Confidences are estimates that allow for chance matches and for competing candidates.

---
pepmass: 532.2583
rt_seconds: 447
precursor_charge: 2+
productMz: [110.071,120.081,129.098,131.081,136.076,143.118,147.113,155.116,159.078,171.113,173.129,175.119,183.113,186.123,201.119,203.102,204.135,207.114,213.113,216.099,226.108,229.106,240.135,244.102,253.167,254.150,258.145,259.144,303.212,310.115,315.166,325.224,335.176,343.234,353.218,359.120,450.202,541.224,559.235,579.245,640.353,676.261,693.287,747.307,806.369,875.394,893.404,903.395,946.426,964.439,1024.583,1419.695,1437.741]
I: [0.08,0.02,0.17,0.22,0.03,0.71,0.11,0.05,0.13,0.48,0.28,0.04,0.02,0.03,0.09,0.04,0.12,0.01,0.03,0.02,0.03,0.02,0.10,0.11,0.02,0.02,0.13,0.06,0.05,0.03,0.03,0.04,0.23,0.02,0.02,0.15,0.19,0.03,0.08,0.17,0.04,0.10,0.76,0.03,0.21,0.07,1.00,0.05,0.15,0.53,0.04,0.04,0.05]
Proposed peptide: VASINEDMGK (99%)
PTMs: none | Calculated mass: 1062.5016 Da | Precursor mass error: +0.5 ppm | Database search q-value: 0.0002 | Order not shown by the fragments: none
Fragment matches: 893.40 -> y8; 693.29 -> y6; 143.12 -> a2; 964.44 -> y9; 171.11 -> b2; 335.18 -> y3; 131.08 -> int(AS-CO); 806.37 -> y7; 450.20 -> y4; 579.25 -> y5; 946.43 -> y9-H2O; 359.12 -> int(NED); 258.15 -> b3; 159.08 -> int(AS); 204.14 -> y2; 147.11 -> y1; 240.14 -> b3-H2O; 676.26 -> y6-NH3; 875.39 -> y8-H2O; 186.12 -> y2-H2O; 315.17 -> int(SIN); 353.22 -> b4-H2O

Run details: Digestion was done with trypsin.